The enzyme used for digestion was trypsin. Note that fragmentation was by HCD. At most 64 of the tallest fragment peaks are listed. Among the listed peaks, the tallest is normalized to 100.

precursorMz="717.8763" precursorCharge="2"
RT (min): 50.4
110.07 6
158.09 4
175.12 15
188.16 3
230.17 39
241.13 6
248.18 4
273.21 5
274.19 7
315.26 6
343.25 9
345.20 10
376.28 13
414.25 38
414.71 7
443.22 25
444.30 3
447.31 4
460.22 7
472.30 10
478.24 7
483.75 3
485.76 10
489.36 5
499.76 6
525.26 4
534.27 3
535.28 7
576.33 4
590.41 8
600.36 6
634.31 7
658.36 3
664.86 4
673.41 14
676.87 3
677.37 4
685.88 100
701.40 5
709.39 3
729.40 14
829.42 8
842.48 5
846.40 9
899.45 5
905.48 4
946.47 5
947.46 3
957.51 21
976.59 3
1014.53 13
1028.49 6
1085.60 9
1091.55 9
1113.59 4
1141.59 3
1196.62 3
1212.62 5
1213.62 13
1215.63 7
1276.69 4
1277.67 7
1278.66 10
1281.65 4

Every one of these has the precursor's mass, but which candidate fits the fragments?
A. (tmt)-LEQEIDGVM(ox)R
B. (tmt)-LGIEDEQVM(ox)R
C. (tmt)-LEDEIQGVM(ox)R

The answer is A.

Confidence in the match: 99%
What each peak is: 158.09 -> y1-NH3 | 175.12 -> y1 | 230.17 -> intact tag | 315.26 -> a1 | 343.25 -> b1 | 414.25 -> y4-CH4SO | 444.30 -> a2 | 472.30 -> b2 | 478.24 -> y4 | 600.36 -> b3 | 685.88 -> precursor-CH4SO++ | 701.40 -> a4 | 729.40 -> b4 | 842.48 -> b5 | 899.45 -> y8-CH4SO | 957.51 -> b6 | 1014.53 -> b7 | 1028.49 -> y9-CH4SO | 1085.60 -> a8 | 1113.59 -> b8